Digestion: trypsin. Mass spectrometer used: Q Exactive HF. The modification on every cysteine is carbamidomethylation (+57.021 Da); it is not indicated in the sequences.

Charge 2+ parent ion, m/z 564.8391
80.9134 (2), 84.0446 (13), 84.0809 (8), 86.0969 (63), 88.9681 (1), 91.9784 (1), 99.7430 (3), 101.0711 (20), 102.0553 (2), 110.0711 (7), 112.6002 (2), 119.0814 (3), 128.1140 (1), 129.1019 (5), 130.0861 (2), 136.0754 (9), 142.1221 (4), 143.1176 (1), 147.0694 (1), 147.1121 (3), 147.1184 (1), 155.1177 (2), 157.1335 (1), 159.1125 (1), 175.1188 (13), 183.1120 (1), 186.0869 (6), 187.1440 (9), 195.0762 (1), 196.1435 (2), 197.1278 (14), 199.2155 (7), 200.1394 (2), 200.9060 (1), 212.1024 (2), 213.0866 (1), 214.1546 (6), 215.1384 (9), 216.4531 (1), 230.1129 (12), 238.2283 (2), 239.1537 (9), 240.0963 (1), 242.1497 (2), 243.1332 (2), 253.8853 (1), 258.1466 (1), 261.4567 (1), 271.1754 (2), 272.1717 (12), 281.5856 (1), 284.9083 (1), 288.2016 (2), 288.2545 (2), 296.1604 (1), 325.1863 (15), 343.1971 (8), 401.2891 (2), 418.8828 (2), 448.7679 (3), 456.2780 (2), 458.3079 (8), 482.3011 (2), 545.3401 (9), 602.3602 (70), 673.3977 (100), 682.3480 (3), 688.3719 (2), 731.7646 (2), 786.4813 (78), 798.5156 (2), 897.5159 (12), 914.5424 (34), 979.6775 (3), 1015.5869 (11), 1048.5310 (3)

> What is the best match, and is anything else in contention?
  ITQLAGSGILR (99%)

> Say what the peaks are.
y1	175.1188
y2	288.2016
y3	401.2891
y4	458.3079
y5	545.3401
y6	602.3602
y7	673.3977
y8	786.4813
y9	914.5424
y10	1015.5869
b2	215.1384
b3	343.1971
b4	456.2780
y2-NH3	271.1754
y9-NH3	897.5159
y9-H2O 2+	448.7679
b2-H2O	197.1278
b3-H2O	325.1863
a2	187.1440
int TQ-H2O	212.1024
int QL-CO	214.1546
int TQ	230.1129
int QL	242.1497
int SGI	258.1466
immonium Q-NH3	84.0446
immonium L/I	86.0969
immonium Q	101.0711

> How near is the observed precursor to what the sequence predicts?
By calculation the m/z is 564.8404, which means an error of -2.3 ppm.

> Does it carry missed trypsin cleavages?
No, none.

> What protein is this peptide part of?
Nesprin-1 (A0A5K4FED1), residues 1348 to 1358 (shared; other genes: 2).

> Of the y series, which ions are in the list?
y1, y2, y3, y4, y5, y6, y7, y8, y9 and y10.